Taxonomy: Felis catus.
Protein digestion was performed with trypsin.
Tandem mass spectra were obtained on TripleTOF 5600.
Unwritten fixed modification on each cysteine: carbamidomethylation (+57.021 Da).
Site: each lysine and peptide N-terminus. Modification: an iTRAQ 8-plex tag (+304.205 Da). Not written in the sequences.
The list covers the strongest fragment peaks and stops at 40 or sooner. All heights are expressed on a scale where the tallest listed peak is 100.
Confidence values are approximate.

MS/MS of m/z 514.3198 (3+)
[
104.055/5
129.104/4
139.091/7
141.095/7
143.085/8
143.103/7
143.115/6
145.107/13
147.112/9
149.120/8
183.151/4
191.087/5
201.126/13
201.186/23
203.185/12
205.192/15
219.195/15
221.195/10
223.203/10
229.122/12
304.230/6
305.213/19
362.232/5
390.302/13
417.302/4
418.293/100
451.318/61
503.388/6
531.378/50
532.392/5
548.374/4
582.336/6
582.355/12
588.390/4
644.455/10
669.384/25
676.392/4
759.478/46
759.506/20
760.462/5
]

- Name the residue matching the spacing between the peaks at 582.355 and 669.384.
  The gap is 87.029, which matches serine (S), residue mass 87.032.

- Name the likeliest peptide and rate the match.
  LILDLSMK
Certainty: 0.99
Other contenders: none

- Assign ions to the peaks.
  y1 451.318
y2 582.355
y3 669.384
b1 418.293
b2 531.378
b3 644.455
b4 759.506
a1 390.302
a2 503.388
imm(M) 104.055
whole tag 305.213

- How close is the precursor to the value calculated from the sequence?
  Theoretical m/z = 514.3246, thus error = -9.3 ppm.

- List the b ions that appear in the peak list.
  b1, b2, b3 and b4.

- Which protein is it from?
  PABS domain-containing protein (SMS, A0ABI7VXD0), residues 407 to 414.